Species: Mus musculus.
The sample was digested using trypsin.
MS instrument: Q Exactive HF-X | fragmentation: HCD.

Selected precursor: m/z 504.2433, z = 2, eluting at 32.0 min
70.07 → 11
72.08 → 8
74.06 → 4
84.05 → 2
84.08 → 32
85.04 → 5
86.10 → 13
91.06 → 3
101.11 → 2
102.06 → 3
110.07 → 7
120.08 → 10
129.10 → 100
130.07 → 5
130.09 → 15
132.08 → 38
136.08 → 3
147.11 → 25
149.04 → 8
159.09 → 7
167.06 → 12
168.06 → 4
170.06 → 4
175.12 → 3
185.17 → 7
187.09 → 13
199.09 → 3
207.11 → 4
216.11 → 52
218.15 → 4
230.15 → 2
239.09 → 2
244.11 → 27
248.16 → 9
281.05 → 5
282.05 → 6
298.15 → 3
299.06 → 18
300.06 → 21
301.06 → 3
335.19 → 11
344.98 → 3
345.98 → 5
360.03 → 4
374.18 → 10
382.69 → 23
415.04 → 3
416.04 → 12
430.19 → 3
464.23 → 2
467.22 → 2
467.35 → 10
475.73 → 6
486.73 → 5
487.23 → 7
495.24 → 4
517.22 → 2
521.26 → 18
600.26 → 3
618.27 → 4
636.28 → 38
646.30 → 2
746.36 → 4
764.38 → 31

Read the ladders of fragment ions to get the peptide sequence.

The neutral mass of the precursor (m/z 504.2433, 2+) is 1006.472 Da.

y series, read from the C-terminus, beginning at water plus a proton (19.018):
y1 147.11: +128.09 = K
y2 248.16: +101.05 = T
y3 335.19: +87.03 = S
y4 464.23: +129.04 = E
y5 521.26: +57.03 = G
y6 636.28: +115.02 = D
y7 764.38: +128.10 = K
What is left from the last y ion to MH+: 243.10 = maybe D + Q, or E + N, or G + W; order not shown

b ions, from the N-terminus, starting at a proton (1.007):
b2 244.11: +243.10 = maybe D + K, or D + Q, or E + N, or G + W; order not shown
b4 487.23: +243.12 = maybe D + K, or G + W, or R + S; order not shown

Result: {243.10}KDGESTK, incomplete where a mass is shown.

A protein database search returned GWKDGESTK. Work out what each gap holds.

GW weighs 243.101, for the gap of 243.10.
Total: 1006.472 Da calculated, 1006.472 Da from the precursor.

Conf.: secure
Ions assigned:
ion	m/z
immonium T	74.06
immonium E-H2O	84.05
immonium K-NH3	84.08
immonium K	101.11
immonium E	102.06
y1-H2O	129.10
y1-NH3	130.09
y1	147.11
immonium W	159.09
a2	216.11
y2-H2O	230.15
b2	244.11
y2	248.16
y3	335.19
y7-NH3++	374.18
y7++	382.69
internal KDGE	430.19
y4	464.23
y8-NH3++	467.22
y8++	475.73
b4	487.23
prec-H2O++	495.24
y5	521.26
y6-H2O	618.27
y6	636.28
y7-H2O	746.36
y7	764.38